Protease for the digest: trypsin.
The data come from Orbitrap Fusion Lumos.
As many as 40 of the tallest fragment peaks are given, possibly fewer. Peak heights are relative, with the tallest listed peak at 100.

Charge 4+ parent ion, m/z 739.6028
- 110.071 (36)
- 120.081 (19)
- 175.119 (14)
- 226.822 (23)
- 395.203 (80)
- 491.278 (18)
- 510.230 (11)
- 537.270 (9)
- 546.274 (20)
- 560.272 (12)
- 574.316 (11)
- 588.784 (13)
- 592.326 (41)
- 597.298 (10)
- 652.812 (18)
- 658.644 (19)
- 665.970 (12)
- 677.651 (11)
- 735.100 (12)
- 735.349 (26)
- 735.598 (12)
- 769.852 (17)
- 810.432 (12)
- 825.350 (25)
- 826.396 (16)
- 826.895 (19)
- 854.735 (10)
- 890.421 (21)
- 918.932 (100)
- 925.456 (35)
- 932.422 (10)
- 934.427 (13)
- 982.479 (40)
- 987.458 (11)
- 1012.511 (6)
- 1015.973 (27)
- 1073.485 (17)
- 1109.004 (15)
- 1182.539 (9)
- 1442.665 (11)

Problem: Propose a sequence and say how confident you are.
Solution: [+304.2071]-GETFADGHGQLLNTNRDWEDGYR
Confidence in the match: secure
Runners-up: none

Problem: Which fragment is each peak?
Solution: imm H (110.071), imm F (120.081), y1 (175.119), y3 (395.203), b2 (491.278), y4 (510.230), b8 2+ (560.272), b3-H2O (574.316), b9 2+ (588.784), b3 (592.326), b10 2+ (652.812), y16 3+ (658.644), y17 3+ (677.651), precursor-H2O 4+ (735.100), precursor-NH3 4+ (735.349), precursor-NH3 4+ M+1 (735.598), y12 2+ (769.852), b5 (810.432), y6 (825.350), y13 2+ (826.396), y13 2+ M+1 (826.895), y14 2+ (890.421), y15 2+ (918.932), b6 (925.456), b7 (982.479), y16 2+ (987.458), y17 2+ (1015.973), y18 2+ (1073.485), y19 2+ (1109.004), y20 2+ (1182.539)

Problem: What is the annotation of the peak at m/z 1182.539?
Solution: m/z 1182.539 is y20 2+: the last 20 residues (FADGHGQLLNTNRDWEDGYR), charge 2+.